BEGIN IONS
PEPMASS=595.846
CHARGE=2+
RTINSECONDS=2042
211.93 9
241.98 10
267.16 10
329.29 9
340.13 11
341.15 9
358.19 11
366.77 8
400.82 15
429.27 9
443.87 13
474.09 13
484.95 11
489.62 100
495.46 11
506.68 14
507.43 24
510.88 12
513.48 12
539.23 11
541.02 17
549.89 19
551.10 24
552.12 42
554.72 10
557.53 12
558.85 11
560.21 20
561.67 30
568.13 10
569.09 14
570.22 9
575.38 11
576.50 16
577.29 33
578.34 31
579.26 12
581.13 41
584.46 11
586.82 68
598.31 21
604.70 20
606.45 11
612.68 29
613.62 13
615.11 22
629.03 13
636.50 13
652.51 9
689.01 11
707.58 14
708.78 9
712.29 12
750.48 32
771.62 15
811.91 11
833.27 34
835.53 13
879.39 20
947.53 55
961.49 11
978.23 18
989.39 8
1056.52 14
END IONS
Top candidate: LVVEHALANPK (very high)
Calculated mass: 1189.6819 Da; Explained intensity: 32%; Cleavages seen: 7 of 10; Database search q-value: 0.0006; From protein: Thioredoxin reductase (Defa_26060, A0ABQ0EBW0); Location: 183-193; Order not shown by the fragments: H5-L7, P10-K11
Labelled peaks:
489.62 y9^2
586.82 prec-H2O^2
947.53 b9
833.27 b8
750.48 y7
879.39 y8
560.21 b5-H2O
539.23 y10^2
358.19 y3
961.49 y9-NH3
340.13 y3-H2O
429.27 y4

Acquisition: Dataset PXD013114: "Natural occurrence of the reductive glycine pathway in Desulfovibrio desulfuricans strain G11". The analysed material came from Desulfovibrio falkowii. Sample conditions: strain: G11 (DSM 7057); material: cells; medium: heterotrophic (acetate/H2/CO2/sulphate); time: late exponential phase. Protein digestion was performed with trypsin. Mass spectrometer LTQ Orbitrap, fragmentation CID. Fragment m/z values are accurate only to about 0.5.